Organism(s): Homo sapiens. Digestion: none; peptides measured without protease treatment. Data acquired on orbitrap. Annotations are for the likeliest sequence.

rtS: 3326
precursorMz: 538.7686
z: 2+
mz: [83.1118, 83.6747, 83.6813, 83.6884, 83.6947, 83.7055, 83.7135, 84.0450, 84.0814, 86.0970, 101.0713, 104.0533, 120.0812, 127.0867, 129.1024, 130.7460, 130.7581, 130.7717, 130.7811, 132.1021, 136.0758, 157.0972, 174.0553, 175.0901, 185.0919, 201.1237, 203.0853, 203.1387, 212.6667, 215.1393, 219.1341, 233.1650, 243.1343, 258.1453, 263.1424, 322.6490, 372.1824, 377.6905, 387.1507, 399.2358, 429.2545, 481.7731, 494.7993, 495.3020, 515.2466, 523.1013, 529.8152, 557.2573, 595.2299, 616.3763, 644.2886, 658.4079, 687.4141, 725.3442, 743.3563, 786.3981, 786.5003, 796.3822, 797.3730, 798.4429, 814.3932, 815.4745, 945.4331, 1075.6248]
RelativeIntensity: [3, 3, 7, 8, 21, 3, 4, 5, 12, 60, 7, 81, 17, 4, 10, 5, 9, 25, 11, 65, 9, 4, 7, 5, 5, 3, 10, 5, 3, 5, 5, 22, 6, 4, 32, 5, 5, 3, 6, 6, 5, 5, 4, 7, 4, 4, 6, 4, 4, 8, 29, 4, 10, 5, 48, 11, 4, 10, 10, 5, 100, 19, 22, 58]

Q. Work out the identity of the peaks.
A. 84.05 -> imm(E-H2O); 84.08 -> imm(K-NH3); 86.10 -> imm(L/I); 101.07 -> imm(Q); 104.05 -> imm(M); 132.10 -> y1; 175.09 -> int. AM-CO; 203.09 -> int. AM; 258.15 -> b2; 263.14 -> y2; 322.65 -> b5^2+; 372.18 -> b6^2+; 387.15 -> int. EEQ; 515.25 -> b4; 644.29 -> b5; 725.34 -> b6-H2O; 743.36 -> b6; 786.40 -> a7; 796.38 -> b7-H2O; 797.37 -> b7-NH3; 814.39 -> b7; 945.43 -> b8

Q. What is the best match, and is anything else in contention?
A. KEEQEVAML
Probability correct: 0.99

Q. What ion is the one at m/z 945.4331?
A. m/z 945.4331 is due to b8, that is, the first 8 residues (KEEQEVAM), charge 1+.